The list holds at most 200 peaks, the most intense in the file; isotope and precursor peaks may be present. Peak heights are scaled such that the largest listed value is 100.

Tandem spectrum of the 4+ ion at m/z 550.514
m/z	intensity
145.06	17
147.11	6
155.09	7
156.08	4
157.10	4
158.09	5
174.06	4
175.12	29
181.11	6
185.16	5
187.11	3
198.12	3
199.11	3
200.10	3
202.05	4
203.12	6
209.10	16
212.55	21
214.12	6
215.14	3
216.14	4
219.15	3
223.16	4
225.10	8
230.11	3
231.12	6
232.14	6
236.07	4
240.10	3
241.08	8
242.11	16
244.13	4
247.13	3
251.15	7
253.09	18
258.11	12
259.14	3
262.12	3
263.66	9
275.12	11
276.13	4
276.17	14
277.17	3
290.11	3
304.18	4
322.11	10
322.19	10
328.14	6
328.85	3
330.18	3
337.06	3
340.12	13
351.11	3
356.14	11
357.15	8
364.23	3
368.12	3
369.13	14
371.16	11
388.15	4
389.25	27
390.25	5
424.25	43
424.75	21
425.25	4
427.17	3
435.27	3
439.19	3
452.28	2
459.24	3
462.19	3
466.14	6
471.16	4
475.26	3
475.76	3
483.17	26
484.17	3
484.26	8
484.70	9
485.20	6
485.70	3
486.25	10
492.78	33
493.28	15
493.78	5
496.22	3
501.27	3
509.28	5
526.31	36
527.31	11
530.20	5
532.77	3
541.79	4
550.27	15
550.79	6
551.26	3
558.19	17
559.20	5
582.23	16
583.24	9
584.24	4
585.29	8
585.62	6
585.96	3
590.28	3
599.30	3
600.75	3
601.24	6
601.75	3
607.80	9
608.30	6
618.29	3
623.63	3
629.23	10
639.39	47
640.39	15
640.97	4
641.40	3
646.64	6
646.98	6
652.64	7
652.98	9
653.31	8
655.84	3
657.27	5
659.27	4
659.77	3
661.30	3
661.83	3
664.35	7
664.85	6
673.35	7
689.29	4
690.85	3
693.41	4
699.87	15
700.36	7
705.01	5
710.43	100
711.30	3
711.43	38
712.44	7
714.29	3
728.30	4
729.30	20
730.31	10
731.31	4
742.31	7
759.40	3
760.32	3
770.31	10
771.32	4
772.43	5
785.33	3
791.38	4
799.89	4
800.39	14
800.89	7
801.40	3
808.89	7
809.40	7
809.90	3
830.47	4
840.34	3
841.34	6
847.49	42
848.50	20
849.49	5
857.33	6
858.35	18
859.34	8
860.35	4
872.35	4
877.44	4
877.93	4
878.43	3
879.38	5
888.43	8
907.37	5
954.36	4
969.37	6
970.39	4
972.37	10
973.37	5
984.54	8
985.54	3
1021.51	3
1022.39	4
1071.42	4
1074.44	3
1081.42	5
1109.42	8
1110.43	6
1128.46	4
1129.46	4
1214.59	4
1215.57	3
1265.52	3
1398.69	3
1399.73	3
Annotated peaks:
145.06 b2
157.10 int(GV)
158.09 y1-NH3
175.12 y1
181.11 int(HA-CO)
187.11 int(VS)
209.10 int(HA)
215.14 int(LT)
216.14 a3
223.16 int(LH-CO)
225.10 int(DH-CO)
244.13 b3
247.13 int(HH-CO)
251.15 int(LH)
253.09 int(DH)
259.14 y2-NH3
262.12 int(W[Dioxidation]A-CO)
263.66 y4²⁺
275.12 int(HH)
276.17 y2
277.17 y2 M+1
290.11 int(W[Dioxidation]A)
322.11 int(SDH-H2O)
322.19 int(HAL)
328.85 y8³⁺
340.12 int(SDH)
356.14 int(HW[Dioxidation])
364.23 int(LHL)
368.12 int(DDH)
389.25 y3
390.25 y3 M+1
424.25 y7²⁺
424.75 y7²⁺ M+1
425.25 y7²⁺ M+2
427.17 int(HW[Dioxidation]A)
435.27 int(ALHL)
439.19 int(VSDH)
471.16 int(DHW[Dioxidation])
492.78 y8²⁺
493.28 y8²⁺ M+1
493.78 y8²⁺ M+2
509.28 y4-NH3
526.31 y4
527.31 y4 M+1
558.19 int(SDHW[Dioxidation])
559.20 int(SDHW[Dioxidation]) M+1
585.29 y14³⁺
585.62 y14³⁺ M+1
585.96 y14³⁺ M+2
607.80 y10²⁺
608.30 y10²⁺ M+1
623.63 y15³⁺
639.39 y5
640.39 y5 M+1
641.40 y5 M+2
652.64 y16³⁺
664.35 y11²⁺
664.85 y11²⁺ M+1
690.85 y12-H2O²⁺
693.41 y6-NH3
699.87 y12²⁺
700.36 y12²⁺ M+1
710.43 y6
711.43 y6 M+1
712.44 y6 M+2
799.89 y13-H2O²⁺
800.39 y13-NH3²⁺
808.89 y13²⁺
809.40 y13²⁺ M+1
830.47 y7-NH3
847.49 y7
848.50 y7 M+1
872.35 b8
877.44 y14²⁺
984.54 y8
985.54 y8 M+1
Ranking:
1. SGVSDHW[Dioxidation]ALDDHHALHLTR 90%
Modified residues: dioxidation on W7
Molecular formula: C94H139N31O31
Calculated mass: 2198.0253 Da
Share of listed intensity explained: 56%
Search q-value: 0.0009
Protein: Methylcrotonoyl-CoA carboxylase beta chain, mitochondrial (MCCC2, Q9HCC0)
Residues: 270-288
Measured neutral mass: 2198.027 Da
Order not fixed by the main ion series: S1-G2

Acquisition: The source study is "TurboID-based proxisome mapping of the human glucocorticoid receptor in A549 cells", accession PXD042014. Species: Homo sapiens. Conditions of this sample: strain: A549; material: cells; extract: streptavidin pull-down of biotinylated proteins. Proteins were subjected to digestion with trypsin. Instrument: Q Exactive HF (fragmentation by HCD).